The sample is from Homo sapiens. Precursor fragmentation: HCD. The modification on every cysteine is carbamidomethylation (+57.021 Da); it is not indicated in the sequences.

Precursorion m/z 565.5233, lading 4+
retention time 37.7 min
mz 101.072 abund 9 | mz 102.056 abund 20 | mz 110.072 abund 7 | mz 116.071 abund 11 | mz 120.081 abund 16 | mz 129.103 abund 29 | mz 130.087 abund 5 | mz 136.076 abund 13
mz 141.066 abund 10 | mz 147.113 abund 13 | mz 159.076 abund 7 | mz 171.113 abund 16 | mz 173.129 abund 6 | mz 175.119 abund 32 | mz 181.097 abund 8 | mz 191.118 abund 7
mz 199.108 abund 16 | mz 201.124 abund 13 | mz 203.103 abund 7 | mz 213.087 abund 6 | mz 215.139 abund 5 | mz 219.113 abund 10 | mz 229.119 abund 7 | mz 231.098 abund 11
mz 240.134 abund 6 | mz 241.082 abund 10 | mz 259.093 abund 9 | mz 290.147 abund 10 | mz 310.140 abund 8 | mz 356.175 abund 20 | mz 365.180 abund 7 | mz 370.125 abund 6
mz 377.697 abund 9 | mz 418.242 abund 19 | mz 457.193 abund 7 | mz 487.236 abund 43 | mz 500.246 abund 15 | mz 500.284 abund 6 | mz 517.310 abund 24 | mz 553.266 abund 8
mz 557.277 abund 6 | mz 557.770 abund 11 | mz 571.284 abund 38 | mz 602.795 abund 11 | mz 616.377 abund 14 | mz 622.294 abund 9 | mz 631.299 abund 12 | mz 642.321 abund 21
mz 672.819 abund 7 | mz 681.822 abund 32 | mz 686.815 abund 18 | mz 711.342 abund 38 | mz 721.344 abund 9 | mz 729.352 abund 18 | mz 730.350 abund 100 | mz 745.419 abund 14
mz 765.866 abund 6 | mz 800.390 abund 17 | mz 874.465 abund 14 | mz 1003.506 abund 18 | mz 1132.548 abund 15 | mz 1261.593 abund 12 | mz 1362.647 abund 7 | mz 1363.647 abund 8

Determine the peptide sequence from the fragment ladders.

Since the precursor at m/z 565.5233 has charge 4+, its neutral mass is 2258.064 Da.

y ladder as read from the C-terminus, with water plus a proton (19.018) as the base:
y1 175.119: +156.101 = R
y2 290.147: +115.028 = D
y3 418.242: +128.095 = K
y4 517.310: +99.068 = V
y5 616.377: +99.067 = V
y6 745.419: +129.042 = E
y7 874.465: +129.046 = E
y8 1003.506: +129.041 = E
y9 1132.548: +129.042 = E
y10 1261.593: +129.045 = E
y11 1362.647: +101.054 = T
Delta (MH+ - last y): 896.42 = a gap, not read here

b series, read from the N-terminus, starting from a proton (1.007):
b ion 500.246: +499.239 = a gap, not read here
b ion 571.284: +71.038 = A
b ion 642.321: +71.037 = A
b ion 729.352: +87.031 = S
b ion 800.390: +71.038 = A

The complement of y 1362.647 lies 97.04 from b 800.390: P

Result: <gap 499.239>AASAPTEEEEEVVKDR, incomplete where a mass is shown.

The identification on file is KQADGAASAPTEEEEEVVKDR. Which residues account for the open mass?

KQADG weighs 499.239, for the gap of 499.239.
Total: 2258.066 Da calculated, 2258.064 Da from the precursor.

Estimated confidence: almost certain
Identified fragments:
101.072  Imm-Q
102.056  Imm-E
141.066  AS-H2O internal
159.076  AS internal
171.113  PT-CO internal
175.119  y1
181.097  PT-H2O internal
199.108  PT internal
201.124  EV-CO internal
203.103  TE-CO internal
213.087  TE-H2O internal
229.119  EV internal
231.098  TE internal
240.134  b2-NH3
241.082  EE-H2O internal
259.093  EE internal
290.147  y2
356.175  b8-H2O++
365.180  b8++
418.242  y3
457.193  PTEE internal
487.236  y12+++
500.246  b5
500.284  y4-NH3
517.310  y4
557.770  y9-H2O++
571.284  b6
616.377  y5
622.294  y10-H2O++
631.299  y10++
642.321  b7
672.819  y11-H2O++
681.822  y11++
711.342  b8-H2O
721.344  y12-H2O++
729.352  b8
730.350  y12++
745.419  y6
765.866  y13++
800.390  b9
874.465  y7
1003.506  y8
1132.548  y9
1261.593  y10
1362.647  y11
1363.647  y11 iso1